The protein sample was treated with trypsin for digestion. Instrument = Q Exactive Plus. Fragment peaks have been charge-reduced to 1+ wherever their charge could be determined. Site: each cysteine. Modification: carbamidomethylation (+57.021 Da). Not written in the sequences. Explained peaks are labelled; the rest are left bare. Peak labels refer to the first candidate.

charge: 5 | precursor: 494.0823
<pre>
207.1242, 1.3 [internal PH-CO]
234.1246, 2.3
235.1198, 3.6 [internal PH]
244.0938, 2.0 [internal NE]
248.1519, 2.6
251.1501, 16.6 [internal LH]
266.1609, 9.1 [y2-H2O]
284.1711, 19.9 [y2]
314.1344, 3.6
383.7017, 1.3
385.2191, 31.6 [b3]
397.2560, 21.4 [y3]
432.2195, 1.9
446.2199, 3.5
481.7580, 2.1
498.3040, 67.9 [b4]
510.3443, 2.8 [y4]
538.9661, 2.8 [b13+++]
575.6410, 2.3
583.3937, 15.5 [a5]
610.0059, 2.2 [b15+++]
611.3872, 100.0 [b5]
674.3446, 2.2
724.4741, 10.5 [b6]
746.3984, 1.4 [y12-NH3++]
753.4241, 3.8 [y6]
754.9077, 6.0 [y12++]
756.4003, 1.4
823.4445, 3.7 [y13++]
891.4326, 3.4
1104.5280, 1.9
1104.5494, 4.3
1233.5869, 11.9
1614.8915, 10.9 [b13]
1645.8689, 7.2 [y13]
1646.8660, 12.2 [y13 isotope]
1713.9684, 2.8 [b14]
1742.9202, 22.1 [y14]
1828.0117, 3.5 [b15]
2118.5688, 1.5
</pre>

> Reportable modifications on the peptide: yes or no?
The answer is no.

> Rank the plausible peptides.
RLDLIIPHERLEEVNEILHK
Match confidence: almost certain, 99%
Runners-up: none